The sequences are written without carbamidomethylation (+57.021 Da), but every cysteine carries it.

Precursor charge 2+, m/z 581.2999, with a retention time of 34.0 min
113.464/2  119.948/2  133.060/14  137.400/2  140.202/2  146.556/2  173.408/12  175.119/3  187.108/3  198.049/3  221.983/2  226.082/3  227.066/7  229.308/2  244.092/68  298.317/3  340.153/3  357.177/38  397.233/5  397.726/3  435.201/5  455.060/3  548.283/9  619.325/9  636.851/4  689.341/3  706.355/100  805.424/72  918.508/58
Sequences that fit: {"DQLVSALMER": "99%"}
PTMs: none
Molecular formula: C48H84N14O17S
Calculated mass: 1160.5860 Da
Explained intensity: 86%
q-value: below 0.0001
Source protein: Phosphoenolpyruvate carboxykinase [GTP] (pckG, A0A0D8FW99)
Protein's organism: Ferrimicrobium acidiphilum
Measured neutral mass: 1160.585 Da
Residues whose order the peaks leave open: D1-Q2, M8-E9
Matched peaks: 175.119 is y_1, 187.108 is internal-VS, 226.082 is b_2-H2O, 227.066 is b_2-NH3, 244.092 is b_2, 340.153 is b_3-NH3, 357.177 is b_3, 435.201 is y_3, 548.283 is y_4, 619.325 is y_5, 706.355 is y_6, 805.424 is y_7, 918.508 is y_8

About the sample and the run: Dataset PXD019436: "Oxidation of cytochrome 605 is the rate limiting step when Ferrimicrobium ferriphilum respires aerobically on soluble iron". Taxon: Ferrimicrobium acidiphilum DSM 19497. Conditions of this sample: strain: DSM 19497; material: cells. Digest: trypsin. Instrument = Orbitrap Fusion; fragmentation = HCD.